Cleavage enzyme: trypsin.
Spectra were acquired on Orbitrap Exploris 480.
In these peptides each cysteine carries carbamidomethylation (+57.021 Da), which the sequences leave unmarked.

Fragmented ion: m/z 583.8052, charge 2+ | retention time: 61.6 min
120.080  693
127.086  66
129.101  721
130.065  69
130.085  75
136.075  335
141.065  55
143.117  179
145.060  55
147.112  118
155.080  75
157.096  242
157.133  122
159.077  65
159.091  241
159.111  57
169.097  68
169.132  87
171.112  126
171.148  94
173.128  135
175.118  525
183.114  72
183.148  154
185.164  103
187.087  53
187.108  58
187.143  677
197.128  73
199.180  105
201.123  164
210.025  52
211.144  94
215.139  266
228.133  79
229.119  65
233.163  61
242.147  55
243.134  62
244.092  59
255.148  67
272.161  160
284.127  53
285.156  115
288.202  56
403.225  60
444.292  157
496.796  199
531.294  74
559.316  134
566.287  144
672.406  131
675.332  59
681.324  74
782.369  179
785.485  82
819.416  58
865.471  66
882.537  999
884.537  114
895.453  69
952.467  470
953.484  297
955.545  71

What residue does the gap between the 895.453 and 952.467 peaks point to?
For a gap of 57.014, the match is glycine (G), with residue mass 57.021.

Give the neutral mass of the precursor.
Neutral mass = 2 × (m/z − 1.00728) = 1165.596 Da.

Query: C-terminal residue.
Arginine, symbol R.

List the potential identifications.
TLGLTDYLDR
Probability correct: 0.99

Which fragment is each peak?
187.143 = a2+, 175.118 = y1+, 952.467 = y8+, 136.075 = imm Y, 215.139 = b2+, 782.369 = y6+, 272.161 = b3+, 566.287 = y4+, 681.324 = y5+, 197.128 = b2-H2O+, 895.453 = y7+, 403.225 = y3+

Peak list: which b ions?
b2 and b3.